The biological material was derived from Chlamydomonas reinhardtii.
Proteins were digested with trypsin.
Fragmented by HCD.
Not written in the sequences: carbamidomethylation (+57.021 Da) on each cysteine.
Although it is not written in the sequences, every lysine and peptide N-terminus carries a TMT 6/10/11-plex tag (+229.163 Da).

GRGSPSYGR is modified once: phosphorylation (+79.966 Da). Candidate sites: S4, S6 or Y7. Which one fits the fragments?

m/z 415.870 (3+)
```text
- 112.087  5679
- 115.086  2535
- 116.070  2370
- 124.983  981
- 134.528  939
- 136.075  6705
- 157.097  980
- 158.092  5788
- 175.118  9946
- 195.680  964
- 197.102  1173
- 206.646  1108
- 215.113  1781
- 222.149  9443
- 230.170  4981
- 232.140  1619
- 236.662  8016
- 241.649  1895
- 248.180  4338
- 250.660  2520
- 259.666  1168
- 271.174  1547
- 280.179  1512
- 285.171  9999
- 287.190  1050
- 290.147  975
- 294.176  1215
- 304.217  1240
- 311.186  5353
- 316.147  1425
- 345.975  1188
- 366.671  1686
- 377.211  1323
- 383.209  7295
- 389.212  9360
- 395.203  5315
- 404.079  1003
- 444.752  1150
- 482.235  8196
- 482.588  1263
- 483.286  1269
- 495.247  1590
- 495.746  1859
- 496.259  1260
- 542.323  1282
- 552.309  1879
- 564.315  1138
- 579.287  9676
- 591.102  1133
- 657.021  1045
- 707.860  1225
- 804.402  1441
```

The modification lies on S4, hence GRGS(ph)PSYGR. Take y5++ at 290.147, y4 at 482.235 and y5 at 579.287: this evidence fits S4 and not S6. y3 at 395.203, y4 at 482.235 and y5 at 579.287: consistent with S4, not with Y7.

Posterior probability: 99%
Fragment ions: 112.087 imm R-NH3, 136.075 imm Y, 158.092 y1-NH3, 175.118 y1, 215.113 y2-NH3, 222.149 b2++, 230.170 tag ion, 232.140 y2, 250.660 b3++, 285.171 b4-H3PO4++, 287.190 b1, 290.147 y5++, 377.211 b6-H3PO4++, 383.209 precursor-H3PO4+++, 395.203 y3, 482.235 y4, 483.286 b3-NH3, 579.287 y5